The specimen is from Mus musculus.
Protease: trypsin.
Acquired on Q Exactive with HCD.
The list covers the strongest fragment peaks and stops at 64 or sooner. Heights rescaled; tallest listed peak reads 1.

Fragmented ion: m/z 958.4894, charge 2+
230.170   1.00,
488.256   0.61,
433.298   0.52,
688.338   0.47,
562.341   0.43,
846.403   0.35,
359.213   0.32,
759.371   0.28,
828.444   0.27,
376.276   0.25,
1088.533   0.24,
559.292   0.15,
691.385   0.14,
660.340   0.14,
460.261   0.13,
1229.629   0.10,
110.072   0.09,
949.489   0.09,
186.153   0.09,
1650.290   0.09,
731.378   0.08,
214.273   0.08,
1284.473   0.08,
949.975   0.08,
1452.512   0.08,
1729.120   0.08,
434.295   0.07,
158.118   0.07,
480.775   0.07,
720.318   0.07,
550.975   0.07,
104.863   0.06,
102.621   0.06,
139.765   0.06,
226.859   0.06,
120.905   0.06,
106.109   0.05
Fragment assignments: y1 at 376.276, y2 at 433.298, y3 at 562.341, y4 at 691.385, y5 at 828.444, b1 at 359.213, b2 at 488.256, b3 at 559.292, b4 at 688.338, b5 at 759.371, b6 at 846.403, b8 at 1088.533, a2 at 460.261, a4 at 660.340, a5 at 731.378, precursor-H2O 2+ at 949.489, precursor-NH3 2+ at 949.975, H immonium at 110.072, whole tag at 230.170
Assignment: [+229.1629]-EEAEASLEHEEGK[+229.1629]
Reliability: near certain
Also possible: none in contention
Theoretical neutral mass: 1914.9576 Da; Matched intensity: 81%; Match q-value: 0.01; Specificity: one end was not made by the enzyme